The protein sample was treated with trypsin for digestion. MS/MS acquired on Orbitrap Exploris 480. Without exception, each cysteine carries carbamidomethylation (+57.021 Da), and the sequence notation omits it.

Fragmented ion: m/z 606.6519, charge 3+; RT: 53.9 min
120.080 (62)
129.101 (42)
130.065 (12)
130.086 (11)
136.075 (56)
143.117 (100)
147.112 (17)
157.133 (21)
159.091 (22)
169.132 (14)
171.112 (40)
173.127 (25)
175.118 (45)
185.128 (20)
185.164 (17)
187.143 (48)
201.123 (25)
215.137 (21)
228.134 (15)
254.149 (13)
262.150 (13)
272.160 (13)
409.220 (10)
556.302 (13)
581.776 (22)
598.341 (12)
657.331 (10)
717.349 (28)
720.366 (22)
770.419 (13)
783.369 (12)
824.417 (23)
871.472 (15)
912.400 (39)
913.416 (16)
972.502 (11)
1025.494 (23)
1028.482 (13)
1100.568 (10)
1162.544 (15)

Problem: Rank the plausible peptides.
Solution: GITISIAHIEYQTESR
ID confidence: high

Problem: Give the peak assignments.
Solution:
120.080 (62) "?"
129.101 (42) "?"
130.065 (12) "?"
130.086 (11) "?"
136.075 (56) "imm. Y"
143.117 (100) "a2"
147.112 (17) "?"
157.133 (21) "IA-CO internal"
159.091 (22) "?"
169.132 (14) "?"
171.112 (40) "b2"
173.127 (25) "IS-CO internal"
175.118 (45) "y1"
185.128 (20) "IA internal"
185.164 (17) "?"
187.143 (48) "IT-CO internal"
201.123 (25) "IS internal"
215.137 (21) "IT internal"
228.134 (15) "?"
254.149 (13) "b3-H2O"
262.150 (13) "y2"
272.160 (13) "b3"
409.220 (10) "SIAH internal"
556.302 (13) "?"
581.776 (22) "y9++"
598.341 (12) "?"
657.331 (10) "?"
717.349 (28) "y12++"
720.366 (22) "?"
770.419 (13) "?"
783.369 (12) "y6"
824.417 (23) "y14++"
871.472 (15) "?"
912.400 (39) "y7"
913.416 (16) "?"
972.502 (11) "?"
1025.494 (23) "y8"
1028.482 (13) "?"
1100.568 (10) "?"
1162.544 (15) "y9"